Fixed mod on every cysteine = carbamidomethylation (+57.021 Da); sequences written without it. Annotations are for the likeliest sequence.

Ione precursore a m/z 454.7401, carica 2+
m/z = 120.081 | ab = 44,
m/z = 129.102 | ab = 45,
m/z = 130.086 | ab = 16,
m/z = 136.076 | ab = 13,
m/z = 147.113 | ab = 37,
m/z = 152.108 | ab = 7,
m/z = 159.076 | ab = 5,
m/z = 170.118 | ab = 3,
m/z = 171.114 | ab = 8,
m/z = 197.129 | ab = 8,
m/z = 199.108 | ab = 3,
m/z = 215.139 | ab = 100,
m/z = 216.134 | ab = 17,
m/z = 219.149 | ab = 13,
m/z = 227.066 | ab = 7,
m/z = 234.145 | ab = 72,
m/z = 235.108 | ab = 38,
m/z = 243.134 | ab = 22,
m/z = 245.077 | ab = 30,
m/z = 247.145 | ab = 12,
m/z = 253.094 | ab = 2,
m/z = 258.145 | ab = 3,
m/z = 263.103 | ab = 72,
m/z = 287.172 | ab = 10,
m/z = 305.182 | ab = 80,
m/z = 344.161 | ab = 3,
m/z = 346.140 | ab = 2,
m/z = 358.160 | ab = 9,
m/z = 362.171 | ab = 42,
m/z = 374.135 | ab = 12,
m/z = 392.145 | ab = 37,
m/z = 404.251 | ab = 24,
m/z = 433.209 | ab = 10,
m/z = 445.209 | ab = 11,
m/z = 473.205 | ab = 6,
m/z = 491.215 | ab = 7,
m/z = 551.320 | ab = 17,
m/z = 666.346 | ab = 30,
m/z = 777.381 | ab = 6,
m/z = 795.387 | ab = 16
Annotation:
  147.113 y1 +K
  234.145 y2 +S
  305.182 y3 +A
  404.251 y4 +V
  551.320 y5 +F
  666.346 y6 +D
  795.387 y7 +E
  243.134 b2 +LE
  358.160 b3 +D
  129.102 y1-H2O
  130.086 y1-NH3
  216.134 y2-H2O
  287.172 y3-H2O
  777.381 y7-H2O
  215.139 a2
  159.076 int(AS)
  171.114 int(VA)
  219.149 int(FV-CO)
  227.066 int(ED-H2O)
  235.108 int(DF-CO)
  245.077 int(ED)
  247.145 int(FV)
  258.145 int(VAS)
  263.103 int(DF)
  362.171 int(DFV)
  374.135 int(EDF-H2O)
  392.145 int(EDF)
  433.209 int(DFVA)
  491.215 int(EDFV)
  120.081 Imm-F
Sequence: LEDFVASK
P(correct): 0.99
Mods: none; Error: +0.6 ppm; From protein: Lipoprotein, putative (TDE_1072, Q73NT0); Location: 682-689; Precursor neutral mass: 907.466 Da; Residues the ladder does not order: none

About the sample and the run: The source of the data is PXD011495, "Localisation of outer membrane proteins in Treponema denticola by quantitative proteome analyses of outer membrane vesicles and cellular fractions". The biological source of the sample is Treponema denticola ATCC 35405. Sample conditions: strain: ATCC 35405. Protein digestion was performed with trypsin. The spectra come from Q Exactive, and fragmentation was by HCD.